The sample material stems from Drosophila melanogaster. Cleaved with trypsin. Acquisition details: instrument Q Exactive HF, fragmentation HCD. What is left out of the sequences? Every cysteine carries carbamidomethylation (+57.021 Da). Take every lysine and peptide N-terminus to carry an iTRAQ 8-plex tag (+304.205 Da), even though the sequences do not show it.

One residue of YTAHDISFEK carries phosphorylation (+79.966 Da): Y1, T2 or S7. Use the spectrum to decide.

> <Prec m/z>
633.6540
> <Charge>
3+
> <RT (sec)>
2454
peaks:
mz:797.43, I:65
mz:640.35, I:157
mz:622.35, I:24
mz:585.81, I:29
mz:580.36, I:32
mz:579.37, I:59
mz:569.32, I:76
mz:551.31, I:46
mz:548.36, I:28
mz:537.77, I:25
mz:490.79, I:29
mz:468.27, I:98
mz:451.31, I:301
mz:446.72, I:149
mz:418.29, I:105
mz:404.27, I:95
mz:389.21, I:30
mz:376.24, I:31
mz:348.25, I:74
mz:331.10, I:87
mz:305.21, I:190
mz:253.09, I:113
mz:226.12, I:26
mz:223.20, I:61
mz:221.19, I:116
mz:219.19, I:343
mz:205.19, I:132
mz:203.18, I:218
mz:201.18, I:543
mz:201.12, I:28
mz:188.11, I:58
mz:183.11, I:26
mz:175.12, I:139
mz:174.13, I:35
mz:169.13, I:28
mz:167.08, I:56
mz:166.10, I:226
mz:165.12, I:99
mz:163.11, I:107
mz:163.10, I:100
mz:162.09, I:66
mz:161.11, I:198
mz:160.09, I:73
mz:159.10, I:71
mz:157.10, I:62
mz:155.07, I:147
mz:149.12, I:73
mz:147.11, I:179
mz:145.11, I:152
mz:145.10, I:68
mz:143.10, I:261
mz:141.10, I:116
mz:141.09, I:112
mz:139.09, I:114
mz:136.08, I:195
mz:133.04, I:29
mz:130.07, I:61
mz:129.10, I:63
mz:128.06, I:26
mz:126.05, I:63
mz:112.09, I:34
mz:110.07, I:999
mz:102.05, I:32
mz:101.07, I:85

The modification is located at S7, i.e. YTAHDIS(ph)FEK. What is seen for b(5)^2 at 446.72, b(2) at 569.32 and b(3) at 640.35 fits S7 and does not fit T2. Agreement with b(5)^2 at 446.72, b(1) at 468.27 and b(3) at 640.35 is found for S7 but not for Y1.

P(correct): 0.99
Fragment matches: 451.31 -> y(1), 580.36 -> y(2), 468.27 -> b(1), 569.32 -> b(2), 640.35 -> b(3), 389.21 -> b(4)^2, 446.72 -> b(5)^2, 551.31 -> b(2)-18, 622.35 -> b(3)-18, 537.77 -> b(7)-98^2, 102.05 -> imm E, 110.07 -> imm H, 136.08 -> imm Y, 305.21 -> tag ion